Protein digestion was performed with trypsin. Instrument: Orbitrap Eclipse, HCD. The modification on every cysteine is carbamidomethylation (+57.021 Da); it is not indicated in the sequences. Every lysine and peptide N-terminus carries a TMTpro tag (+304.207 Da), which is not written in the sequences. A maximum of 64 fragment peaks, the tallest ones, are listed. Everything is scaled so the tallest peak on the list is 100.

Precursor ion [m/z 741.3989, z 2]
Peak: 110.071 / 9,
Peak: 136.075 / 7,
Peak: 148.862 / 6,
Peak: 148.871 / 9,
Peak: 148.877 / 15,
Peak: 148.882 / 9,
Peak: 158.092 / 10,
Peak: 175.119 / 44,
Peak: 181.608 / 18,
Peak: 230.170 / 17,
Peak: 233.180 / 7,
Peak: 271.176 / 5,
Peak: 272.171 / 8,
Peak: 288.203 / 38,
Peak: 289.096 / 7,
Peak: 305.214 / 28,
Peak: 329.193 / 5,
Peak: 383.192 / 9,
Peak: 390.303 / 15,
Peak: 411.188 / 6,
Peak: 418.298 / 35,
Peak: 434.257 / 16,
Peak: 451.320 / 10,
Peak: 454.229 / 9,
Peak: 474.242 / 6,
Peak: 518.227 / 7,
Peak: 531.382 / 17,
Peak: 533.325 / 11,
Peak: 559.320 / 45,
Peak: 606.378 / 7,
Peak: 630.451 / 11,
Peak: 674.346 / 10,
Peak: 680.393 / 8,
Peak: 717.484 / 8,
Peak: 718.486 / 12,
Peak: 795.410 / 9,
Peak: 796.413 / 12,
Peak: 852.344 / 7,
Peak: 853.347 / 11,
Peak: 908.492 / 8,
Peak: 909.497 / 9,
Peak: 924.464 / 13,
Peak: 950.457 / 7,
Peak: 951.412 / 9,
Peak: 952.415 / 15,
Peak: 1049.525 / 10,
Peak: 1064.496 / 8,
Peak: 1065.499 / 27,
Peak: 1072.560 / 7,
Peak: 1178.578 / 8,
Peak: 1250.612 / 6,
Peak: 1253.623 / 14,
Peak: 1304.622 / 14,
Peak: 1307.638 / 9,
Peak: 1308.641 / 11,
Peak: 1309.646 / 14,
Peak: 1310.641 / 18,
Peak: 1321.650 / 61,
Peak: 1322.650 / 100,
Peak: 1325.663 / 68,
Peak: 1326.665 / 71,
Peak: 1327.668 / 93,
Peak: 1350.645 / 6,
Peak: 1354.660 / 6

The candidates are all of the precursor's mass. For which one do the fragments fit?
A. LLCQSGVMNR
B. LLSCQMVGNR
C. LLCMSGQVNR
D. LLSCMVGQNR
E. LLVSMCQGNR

E, namely LLVSMCQGNR.

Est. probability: 0.99
Annotation:
y1: 175.119
b1: 418.298
cleaved tag: 305.214
b2: 531.382
a1: 390.303
b3: 630.451
y1-17: 158.092
y8: 951.412
b4: 717.484
y9: 1064.496
y7: 852.344
y4: 474.242